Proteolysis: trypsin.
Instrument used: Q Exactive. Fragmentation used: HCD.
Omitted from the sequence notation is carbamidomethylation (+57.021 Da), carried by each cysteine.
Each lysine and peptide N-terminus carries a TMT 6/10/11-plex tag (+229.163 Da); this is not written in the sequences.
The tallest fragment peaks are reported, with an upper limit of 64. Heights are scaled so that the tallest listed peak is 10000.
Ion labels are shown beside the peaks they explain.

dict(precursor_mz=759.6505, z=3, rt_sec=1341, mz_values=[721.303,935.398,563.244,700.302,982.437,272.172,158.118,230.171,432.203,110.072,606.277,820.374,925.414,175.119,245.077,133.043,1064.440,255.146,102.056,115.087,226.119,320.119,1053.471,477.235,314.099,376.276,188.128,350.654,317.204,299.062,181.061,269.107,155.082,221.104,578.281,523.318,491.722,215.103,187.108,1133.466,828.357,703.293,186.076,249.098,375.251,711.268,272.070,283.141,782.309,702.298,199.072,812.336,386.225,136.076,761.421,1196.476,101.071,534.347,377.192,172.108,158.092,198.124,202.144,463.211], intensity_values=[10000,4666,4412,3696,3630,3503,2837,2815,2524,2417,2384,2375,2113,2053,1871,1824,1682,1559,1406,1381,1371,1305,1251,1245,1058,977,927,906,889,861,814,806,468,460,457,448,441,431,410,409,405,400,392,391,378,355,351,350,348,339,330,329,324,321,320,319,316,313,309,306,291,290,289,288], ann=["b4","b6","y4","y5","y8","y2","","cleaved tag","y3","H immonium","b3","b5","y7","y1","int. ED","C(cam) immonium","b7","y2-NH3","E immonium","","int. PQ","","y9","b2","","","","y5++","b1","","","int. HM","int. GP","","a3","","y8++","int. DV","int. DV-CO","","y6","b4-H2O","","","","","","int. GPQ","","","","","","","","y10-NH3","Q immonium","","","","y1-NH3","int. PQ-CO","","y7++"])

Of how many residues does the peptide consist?
17 residues.

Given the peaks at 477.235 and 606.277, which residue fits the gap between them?
A difference of 129.042 is observed; it matches glutamate (E), residue mass 129.043.

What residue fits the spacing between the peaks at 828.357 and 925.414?
The distance between the peaks is 97.057, which fits the residue mass of proline (P), 97.053.

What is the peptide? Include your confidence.
1. SCEDVDECAGPQHMCPR [99%]

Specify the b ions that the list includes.
b1, b2, b3, b4, b5, b6 and b7.

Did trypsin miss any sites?
Missed cleavages: none.

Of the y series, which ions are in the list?
y1, y2, y3, y4, y5, y6, y7, y8 and y9.